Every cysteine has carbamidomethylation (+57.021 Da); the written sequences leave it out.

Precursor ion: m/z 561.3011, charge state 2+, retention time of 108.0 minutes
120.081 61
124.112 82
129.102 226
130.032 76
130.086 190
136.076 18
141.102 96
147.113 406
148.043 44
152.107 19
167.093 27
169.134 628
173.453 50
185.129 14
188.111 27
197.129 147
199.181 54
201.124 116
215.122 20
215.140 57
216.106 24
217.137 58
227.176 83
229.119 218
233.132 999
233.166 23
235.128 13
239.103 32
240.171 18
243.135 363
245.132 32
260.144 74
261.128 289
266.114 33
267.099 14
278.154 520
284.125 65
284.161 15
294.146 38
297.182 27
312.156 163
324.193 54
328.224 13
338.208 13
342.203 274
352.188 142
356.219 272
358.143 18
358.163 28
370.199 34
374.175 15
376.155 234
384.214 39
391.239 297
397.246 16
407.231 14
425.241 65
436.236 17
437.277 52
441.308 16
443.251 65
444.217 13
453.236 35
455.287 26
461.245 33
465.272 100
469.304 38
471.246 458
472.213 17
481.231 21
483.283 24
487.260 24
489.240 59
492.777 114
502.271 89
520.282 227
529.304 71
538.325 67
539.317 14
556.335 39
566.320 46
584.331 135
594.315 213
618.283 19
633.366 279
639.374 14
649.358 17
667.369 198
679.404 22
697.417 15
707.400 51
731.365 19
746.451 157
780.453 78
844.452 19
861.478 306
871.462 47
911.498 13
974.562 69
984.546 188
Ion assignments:
mz,ion
147.113,y1
278.154,y2
391.239,y3
520.282,y4
633.366,y5
746.451,y6
861.478,y7
974.562,y8
261.128,b2
376.155,b3
489.240,b4
731.365,b6
844.452,b7
129.102,y1-H2O
130.086,y1-NH3
260.144,y2-H2O
502.271,y4-H2O
197.129,b2-CH4SO
312.156,b3-CH4SO
358.143,b3-H2O
425.241,b4-CH4SO
538.325,b5-CH4SO
667.369,b6-CH4SO
780.453,b7-CH4SO
911.498,b8-CH4SO
233.132,a2
461.245,a4
529.304,prec-CH4SO^2+
338.208,internal ILE-H2O
342.203,internal LDI
356.219,internal ILE
374.175,internal EIM
455.287,internal LDIL
469.304,internal ILEI
471.246,internal DILE
487.260,internal LEIM
ID: M[Oxidation]LDILEIMK (prob. 0.99)
Molecular formula: C49H88N10O15S2
Error: +0.4 ppm
Bonds covered: 8 of 8
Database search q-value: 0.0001
Precursor neutral mass: 1120.588 Da
Order not fixed by the main ion series: none

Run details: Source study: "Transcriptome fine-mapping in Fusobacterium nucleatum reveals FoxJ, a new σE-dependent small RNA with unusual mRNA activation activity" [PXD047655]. The biological material was derived from Fusobacterium nucleatum subsp. nucleatum ATCC 23726. Conditions of this sample: strain: ATCC 23726; material: cells; genome: NZ_CP028109.1. The enzyme used for digestion was trypsin. The instrument in this experiment was Orbitrap Fusion; ions were fragmented by HCD.